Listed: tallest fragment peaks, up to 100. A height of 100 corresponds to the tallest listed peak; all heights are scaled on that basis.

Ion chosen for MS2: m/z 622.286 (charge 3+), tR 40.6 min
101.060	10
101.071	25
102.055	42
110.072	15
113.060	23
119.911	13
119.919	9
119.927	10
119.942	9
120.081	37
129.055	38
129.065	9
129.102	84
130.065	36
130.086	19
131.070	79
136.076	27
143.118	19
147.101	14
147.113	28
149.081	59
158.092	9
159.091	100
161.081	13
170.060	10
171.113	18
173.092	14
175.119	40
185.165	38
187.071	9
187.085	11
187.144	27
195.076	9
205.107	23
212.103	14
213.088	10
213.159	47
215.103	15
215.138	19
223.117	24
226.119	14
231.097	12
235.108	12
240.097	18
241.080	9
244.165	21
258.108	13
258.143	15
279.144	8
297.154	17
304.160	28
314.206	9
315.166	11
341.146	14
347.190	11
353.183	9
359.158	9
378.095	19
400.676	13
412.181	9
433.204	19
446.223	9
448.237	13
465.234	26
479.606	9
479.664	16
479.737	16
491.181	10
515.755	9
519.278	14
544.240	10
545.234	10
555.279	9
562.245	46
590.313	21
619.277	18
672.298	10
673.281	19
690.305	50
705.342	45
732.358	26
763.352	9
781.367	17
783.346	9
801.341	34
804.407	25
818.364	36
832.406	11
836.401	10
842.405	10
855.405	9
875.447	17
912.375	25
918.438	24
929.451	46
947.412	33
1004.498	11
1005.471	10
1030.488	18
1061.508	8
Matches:
- IKDM(+15.99)DLWEQQEEER, very high, 99%
Mods: oxidation on M4
Intensity explained: 30%
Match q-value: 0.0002
Peak assignments:
- immonium Q, 101.071
- immonium E, 102.055
- y1-NH3, 158.092
- immonium W, 159.091
- y1, 175.119
- y2, 304.160
- int(DM(+15.99)D), 378.095
- y6-H2O^2, 400.676
- y3, 433.204
- int(DM(+15.99)DL), 491.181
- y4-H2O, 544.240
- b5-CH4SO, 555.279
- y4, 562.245
- b5, 619.277
- y5-H2O, 672.298
- y5-NH3, 673.281
- y5, 690.305
- b6, 732.358
- y6-NH3, 801.341
- y6, 818.364
- b7, 918.438
- y7, 947.412

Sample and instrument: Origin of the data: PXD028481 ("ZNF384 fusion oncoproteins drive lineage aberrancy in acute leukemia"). Sample: Homo sapiens. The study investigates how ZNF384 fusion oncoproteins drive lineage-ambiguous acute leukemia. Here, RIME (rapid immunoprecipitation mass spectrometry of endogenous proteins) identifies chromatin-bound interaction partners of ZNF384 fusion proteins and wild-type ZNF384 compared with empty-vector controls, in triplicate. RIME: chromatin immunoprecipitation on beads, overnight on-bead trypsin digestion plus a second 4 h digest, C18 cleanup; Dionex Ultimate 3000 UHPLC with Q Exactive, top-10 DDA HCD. The sample: extract: RIME chromatin immunoprecipitation. Proteins were cut into peptides with trypsin. Spectra from Q Exactive, fragmentation method HCD.